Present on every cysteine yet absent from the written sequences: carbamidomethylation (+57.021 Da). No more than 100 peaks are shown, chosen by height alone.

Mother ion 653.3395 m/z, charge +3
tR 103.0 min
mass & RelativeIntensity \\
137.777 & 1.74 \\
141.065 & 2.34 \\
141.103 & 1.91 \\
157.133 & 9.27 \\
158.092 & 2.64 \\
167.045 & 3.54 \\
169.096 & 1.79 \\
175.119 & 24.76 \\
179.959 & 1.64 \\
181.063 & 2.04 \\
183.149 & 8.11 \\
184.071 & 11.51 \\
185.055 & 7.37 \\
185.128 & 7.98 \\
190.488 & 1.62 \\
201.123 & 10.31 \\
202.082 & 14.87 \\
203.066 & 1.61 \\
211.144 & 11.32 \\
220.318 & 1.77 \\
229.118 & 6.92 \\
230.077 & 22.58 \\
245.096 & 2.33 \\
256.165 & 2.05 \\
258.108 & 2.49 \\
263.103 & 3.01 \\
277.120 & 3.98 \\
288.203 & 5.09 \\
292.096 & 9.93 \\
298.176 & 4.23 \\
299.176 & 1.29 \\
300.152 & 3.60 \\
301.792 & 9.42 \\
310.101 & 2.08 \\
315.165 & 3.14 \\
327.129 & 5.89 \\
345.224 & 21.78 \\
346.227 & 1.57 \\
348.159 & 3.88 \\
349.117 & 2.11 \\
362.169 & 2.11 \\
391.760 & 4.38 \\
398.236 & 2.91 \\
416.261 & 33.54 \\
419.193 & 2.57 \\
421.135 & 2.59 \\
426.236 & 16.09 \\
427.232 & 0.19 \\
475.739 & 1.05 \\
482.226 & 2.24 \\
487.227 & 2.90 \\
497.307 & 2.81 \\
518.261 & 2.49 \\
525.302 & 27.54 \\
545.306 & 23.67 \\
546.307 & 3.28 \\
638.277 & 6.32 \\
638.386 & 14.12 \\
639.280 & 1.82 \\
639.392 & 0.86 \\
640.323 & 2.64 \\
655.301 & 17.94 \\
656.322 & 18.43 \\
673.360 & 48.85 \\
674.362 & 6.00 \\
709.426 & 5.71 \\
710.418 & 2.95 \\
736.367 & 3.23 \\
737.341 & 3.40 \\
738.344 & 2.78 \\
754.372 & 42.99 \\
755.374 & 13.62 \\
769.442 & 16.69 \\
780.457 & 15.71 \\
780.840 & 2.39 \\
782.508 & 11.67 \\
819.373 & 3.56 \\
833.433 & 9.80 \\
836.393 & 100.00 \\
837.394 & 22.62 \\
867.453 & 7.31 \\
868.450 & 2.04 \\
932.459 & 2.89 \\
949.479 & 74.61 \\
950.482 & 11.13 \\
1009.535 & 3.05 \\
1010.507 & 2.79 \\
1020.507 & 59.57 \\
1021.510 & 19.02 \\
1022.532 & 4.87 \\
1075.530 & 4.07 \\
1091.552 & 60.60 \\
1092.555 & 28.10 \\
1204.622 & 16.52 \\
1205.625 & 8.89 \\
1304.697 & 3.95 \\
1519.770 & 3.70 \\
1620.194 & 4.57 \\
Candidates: {"NDPLSGAVIAAIM(+31.99)QEAGLR": "90%"}
Modifications: dioxidation on M13
Molecular formula: C82H140N24O29S
Theoretical neutral mass: 1956.9939 Da
Explained intensity: 80%
Cleavages seen: 14 of 18
Protein: 26S proteasome regulatory subunit 6B homolog (SMACR_03700, A0A8S9A389)
Taxon: Sordaria macrospora
Neutral mass: 1956.997 Da
Marked peaks:
175.119 y1+
288.203 y2+
345.224 y3+
416.261 y4+
545.306 y5+
673.360 y6+
836.393 y7+
949.479 y8+
1020.507 y9+
1091.552 y10+
1204.622 y11+
230.077 b2+
327.129 b3+
655.301 b7+
754.372 b8+
867.453 b9+
1009.535 b11+
158.092 y1-NH3+
819.373 y7-NH3+
932.459 y8-NH3+
310.101 b3-NH3+
638.277 b7-NH3+
736.367 b8-H2O+
737.341 b8-NH3+
202.082 a2+
157.133 int IA-CO
183.149 int PL-CO
185.128 int IA
201.123 int LS
211.144 int PL
256.165 int IAA
258.108 int QE
277.120 int IM(+31.99)
292.096 int M(+31.99)Q
298.176 int PLS
315.165 int SGAV
348.159 int AIM(+31.99)
419.193 int AAIM(+31.99)
426.236 int PLSGA
525.302 int PLSGAV
346.227 y3+ iso1
546.307 y5+ iso1
639.280 b7-NH3+ iso1
674.362 y6+ iso1
738.344 b8-NH3+ iso1
755.374 b8+ iso1
837.394 y7+ iso1
868.450 b9+ iso1
950.482 y8+ iso1
1021.510 y9+ iso1
1092.555 y10+ iso1
1205.625 y11+ iso1

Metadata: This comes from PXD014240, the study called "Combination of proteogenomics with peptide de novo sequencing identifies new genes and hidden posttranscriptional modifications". Sample from Sordaria macrospora. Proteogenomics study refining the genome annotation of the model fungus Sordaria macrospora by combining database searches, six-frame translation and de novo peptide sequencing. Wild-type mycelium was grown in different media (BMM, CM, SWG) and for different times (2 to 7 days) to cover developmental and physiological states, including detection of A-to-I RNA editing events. Conditions of this sample: strain: R19027 (wild type); genotype: wild type; genome: PRJNA391581; material: mycelium; time: 7 days; medium: BMM liquid medium; method: trypsin digestion, pH 8. The protein sample was treated with trypsin for digestion.